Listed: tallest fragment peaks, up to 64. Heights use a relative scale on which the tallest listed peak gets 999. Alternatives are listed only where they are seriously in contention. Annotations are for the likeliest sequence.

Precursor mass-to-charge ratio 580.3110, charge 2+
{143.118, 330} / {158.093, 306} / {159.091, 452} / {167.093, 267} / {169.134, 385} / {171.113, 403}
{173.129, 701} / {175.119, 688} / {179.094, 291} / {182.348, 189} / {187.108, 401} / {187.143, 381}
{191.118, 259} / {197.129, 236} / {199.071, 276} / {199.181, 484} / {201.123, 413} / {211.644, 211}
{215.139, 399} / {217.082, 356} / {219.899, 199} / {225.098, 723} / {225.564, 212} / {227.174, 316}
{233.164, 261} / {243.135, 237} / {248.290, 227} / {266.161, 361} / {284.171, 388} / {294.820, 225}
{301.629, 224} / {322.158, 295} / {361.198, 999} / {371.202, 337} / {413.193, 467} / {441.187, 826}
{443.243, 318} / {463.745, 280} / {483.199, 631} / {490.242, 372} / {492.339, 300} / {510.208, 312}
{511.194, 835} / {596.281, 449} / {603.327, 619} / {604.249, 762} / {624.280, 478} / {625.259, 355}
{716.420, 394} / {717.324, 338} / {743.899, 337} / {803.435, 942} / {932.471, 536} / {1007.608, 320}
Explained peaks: 158.093 -> y1-NH3 | 159.091 -> imm W | 175.119 -> y1 | 361.198 -> y2 | 490.242 -> y3 | 603.327 -> y4 | 716.420 -> y5 | 803.435 -> y6 | 932.471 -> y7
Possible peptides:
1) GGIESLIEWR 0.99
Modifications: none
Calculated monoisotopic mass: 1158.6033 Da
Mass error: +3.6 ppm
Organism: Madurella mycetomatis
Neutral mass: 1158.607 Da
Cleavage: one end was not made by the enzyme

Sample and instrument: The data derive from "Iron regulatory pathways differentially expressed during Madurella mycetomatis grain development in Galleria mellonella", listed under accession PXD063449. The biological source of the sample is Madurella mycetomatis. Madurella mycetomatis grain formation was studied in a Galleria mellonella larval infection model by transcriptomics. Experimental condition: strain: MM55; material: mycelia; treatment: iron limitation; time: 7 days; medium: iron-deplete yeast nitrogen base with glucose and glutamine, pH 6.5; extract: SDS lysate, FASP tryptic digest. Digestion of the proteins employed trypsin. The instrument was Q Exactive, and the fragmentation method was HCD.